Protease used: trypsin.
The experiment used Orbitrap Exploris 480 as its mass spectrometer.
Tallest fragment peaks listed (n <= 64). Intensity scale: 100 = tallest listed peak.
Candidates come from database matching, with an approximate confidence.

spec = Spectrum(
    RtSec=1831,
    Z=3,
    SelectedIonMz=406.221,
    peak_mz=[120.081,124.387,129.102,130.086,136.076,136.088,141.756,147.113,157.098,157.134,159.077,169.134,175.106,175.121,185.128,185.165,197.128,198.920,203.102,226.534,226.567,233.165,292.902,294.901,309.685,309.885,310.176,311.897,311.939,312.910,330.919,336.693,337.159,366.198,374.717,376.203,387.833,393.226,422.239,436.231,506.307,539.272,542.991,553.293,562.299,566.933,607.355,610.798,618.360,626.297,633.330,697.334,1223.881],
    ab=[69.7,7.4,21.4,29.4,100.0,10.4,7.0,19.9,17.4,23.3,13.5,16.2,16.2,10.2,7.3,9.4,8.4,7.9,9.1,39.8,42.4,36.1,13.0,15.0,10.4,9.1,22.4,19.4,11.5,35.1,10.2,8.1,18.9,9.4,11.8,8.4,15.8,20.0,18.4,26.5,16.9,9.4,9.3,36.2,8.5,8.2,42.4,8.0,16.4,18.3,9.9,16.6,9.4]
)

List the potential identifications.
HGAAVYPVFQK (98%)

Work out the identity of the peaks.
- imm(F), 120.08
- y1-H2O, 129.10
- y1-NH3, 130.09
- imm(Y), 136.08
- y1, 147.11
- y5²⁺, 309.69
- b4, 337.16
- y3, 422.24
- b5, 436.23
- y5, 618.36

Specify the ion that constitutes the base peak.
The peak at m/z 136.076 is imm(Y): the immonium ion of tyrosine.

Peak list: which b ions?
b4 and b5.